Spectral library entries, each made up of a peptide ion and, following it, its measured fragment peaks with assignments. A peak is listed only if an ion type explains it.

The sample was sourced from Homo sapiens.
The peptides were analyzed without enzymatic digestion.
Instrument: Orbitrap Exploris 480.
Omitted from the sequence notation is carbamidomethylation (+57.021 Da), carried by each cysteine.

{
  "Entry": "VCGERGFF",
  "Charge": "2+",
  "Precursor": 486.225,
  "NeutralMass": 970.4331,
  "peak_list": {"120.081": [158, "imm. F"], "133.043": [41, "imm. C(cam)"], "166.086": [174, "y(1)"], "232.112": [102, "a(2)"], "260.107": [161, "b(2)"], "403.684": [15, "b(7)^2+"], "427.684": [32, "y(7)-H2O^2+"], "436.690": [235, "y(7)^2+"], "503.205": [16, "internal CGER"], "526.281": [32, "y(4)"], "655.318": [38, "y(5)"], "659.292": [21, "b(6)"], "712.342": [999, "y(6)"], "778.366": [41, "a(7)"], "806.362": [86, "b(7)"], "855.349": [32, "y(7)-NH3"], "872.373": [800, "y(7)"]}
}
Reliability: confident, 99%

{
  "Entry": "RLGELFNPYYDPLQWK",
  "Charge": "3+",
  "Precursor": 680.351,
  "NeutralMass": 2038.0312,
  "peak_list": {"101.071": [162, "imm. Q"], "102.055": [72, "imm. E"], "120.081": [803, "imm. F"], "129.102": [164, "y(1)-H2O"], "136.076": [578, "imm. Y"], "233.129": [236, "internal PY-CO"], "261.124": [77, "internal PY"], "262.118": [93, "internal FN"], "333.192": [105, "y(2)"], "339.204": [85, "internal PLQ"], "415.730": [117, "b(7)^2+"], "456.256": [98, "b(4)"], "464.256": [95, "b(8)^2+"], "539.216": [67, "internal PYYD"], "569.342": [408, "b(5)"], "605.302": [298, "y(9)^2+"], "671.390": [572, "y(5)"], "674.680": [99, "parent-NH3^3+"], "716.410": [421, "b(6)"], "786.416": [239, "y(6)"], "802.453": [119, "a(7)"], "830.453": [999, "b(7)"], "949.480": [528, "y(7)"], "1090.567": [75, "b(9)"], "1112.544": [172, "y(8)"], "1209.595": [211, "y(9)"]}
}
Reliability: confident, 99%

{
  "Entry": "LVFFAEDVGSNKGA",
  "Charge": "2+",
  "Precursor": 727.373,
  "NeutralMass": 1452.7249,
  "peak_list": {"102.055": [182, "imm. E"], "120.081": [629, "imm. F"], "185.165": [999, "a(2)"], "213.160": [807, "b(2)"], "360.228": [334, "b(3)"], "533.268": [354, "y(6)"], "621.296": [144, "y(12)^2+"], "632.339": [209, "y(7)"], "747.364": [231, "y(8)"], "876.408": [343, "y(9)"], "947.446": [623, "y(10)"], "1094.515": [433, "y(11)"], "1241.585": [575, "y(12)"], "1242.583": [577, "y(12) 13C"]}
}
Reliability: confident, 99%